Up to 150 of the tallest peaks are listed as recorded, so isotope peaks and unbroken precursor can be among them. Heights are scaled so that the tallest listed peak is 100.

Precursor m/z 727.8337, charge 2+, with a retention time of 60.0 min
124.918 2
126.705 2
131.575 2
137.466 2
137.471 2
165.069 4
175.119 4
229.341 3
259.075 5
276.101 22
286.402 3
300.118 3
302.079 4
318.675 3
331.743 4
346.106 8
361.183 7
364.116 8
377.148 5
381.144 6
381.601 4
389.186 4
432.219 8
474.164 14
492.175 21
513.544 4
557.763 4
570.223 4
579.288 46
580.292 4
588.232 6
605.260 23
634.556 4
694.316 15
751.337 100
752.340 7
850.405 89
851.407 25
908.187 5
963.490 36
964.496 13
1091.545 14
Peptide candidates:
  DTM[Oxidation]QLVGDFAGER - 99%
Modified residues: oxidation on M3
Backbone bonds with an ion: 9 of 12
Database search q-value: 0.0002
Measured neutral mass: 1453.653 Da
Interpreted peaks: 751.337 -> y7, 850.405 -> y8, 579.288 -> y5, 963.490 -> y9, 851.407 -> y8 13C, 605.260 -> b5, 276.101 -> internal M[Oxidation]Q, 492.175 -> b4, 694.316 -> y6, 474.164 -> b4-H2O, 1091.545 -> y10, 964.496 -> y9 13C, 432.219 -> y4, 364.116 -> b3, 346.106 -> b3-H2O, 361.183 -> y3, 752.340 -> y7 13C, 588.232 -> b5-NH3, 377.148 -> internal TM[Oxidation]Q, 389.186 -> internal M[Oxidation]QL, 175.119 -> y1, 580.292 -> y5 13C, 300.118 -> b3-CH4SO

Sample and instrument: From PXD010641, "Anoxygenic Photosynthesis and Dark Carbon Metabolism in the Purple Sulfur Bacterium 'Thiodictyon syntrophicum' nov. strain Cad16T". The sample was prepared from Candidatus Thiodictyon syntrophicum str. Cad16. Recorded for this sample: strain: Cad16T; genome: GCA_002813775.1; material: cells from in situ dialysis bag culture; medium: autotrophic Pfennig's medium II; setting: Lake Cadagno chemocline, in situ. For digestion, trypsin was used. The measurements used Q Exactive as the mass spectrometer and HCD for fragmentation.